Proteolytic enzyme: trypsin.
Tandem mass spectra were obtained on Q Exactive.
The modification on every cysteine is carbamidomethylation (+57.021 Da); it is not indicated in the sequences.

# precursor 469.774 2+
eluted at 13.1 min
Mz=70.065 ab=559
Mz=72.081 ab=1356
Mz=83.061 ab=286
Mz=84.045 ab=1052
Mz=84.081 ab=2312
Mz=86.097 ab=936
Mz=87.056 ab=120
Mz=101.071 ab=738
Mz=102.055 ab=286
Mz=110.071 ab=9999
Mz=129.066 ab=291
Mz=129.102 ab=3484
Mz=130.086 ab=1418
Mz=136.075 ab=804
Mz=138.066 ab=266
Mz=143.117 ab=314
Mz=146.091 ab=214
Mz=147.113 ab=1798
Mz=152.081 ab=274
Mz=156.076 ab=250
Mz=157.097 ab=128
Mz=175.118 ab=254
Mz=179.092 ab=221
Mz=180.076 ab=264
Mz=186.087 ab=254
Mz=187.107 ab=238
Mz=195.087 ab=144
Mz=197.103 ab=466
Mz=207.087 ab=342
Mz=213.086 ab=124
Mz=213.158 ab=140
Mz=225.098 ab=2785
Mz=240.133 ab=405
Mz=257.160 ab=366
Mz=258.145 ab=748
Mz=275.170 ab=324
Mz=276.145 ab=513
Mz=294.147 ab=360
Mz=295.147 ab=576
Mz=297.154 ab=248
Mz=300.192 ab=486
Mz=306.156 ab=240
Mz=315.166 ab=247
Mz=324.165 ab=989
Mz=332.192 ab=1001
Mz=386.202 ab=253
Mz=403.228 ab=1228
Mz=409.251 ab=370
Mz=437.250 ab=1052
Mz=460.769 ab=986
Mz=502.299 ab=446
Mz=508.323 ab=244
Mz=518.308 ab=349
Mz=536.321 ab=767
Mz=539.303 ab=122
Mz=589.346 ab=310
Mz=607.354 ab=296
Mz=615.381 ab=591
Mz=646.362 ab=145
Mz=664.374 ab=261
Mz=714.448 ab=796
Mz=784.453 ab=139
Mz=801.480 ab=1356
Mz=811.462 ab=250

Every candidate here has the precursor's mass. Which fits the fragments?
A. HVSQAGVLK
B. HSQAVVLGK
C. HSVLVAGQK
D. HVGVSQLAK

Option C: HSVLVAGQK. b and y ions that find a matching peak: 4 for A, 4 for B, 14 for C and 2 for D.

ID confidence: 0.99
Fragment matches: 72.081 = immonium V; 84.045 = immonium Q-17; 84.081 = immonium K-17; 86.097 = immonium L/I; 101.071 = immonium Q; 110.071 = immonium H; 129.066 = int. AG; 129.102 = y1-18; 130.086 = y1-17; 147.113 = y1; 186.087 = int. GQ; 187.107 = int. SV; 197.103 = a2; 207.087 = b2-18; 213.158 = int. VL; 225.098 = b2; 257.160 = y2-18; 258.145 = y2-17; 275.170 = y2; 300.192 = int. SVL; 306.156 = b3-18; 315.166 = y3-17; 324.165 = b3; 332.192 = y3; 386.202 = y4-17; 403.228 = y4; 437.250 = b4; 460.769 = prec-18^2; 502.299 = y5; 508.323 = a5; 518.308 = b5-18; 536.321 = b5; 589.346 = b6-18; 607.354 = b6; 615.381 = y6; 646.362 = b7-18; 664.374 = b7; 714.448 = y7; 784.453 = y8-17; 801.480 = y8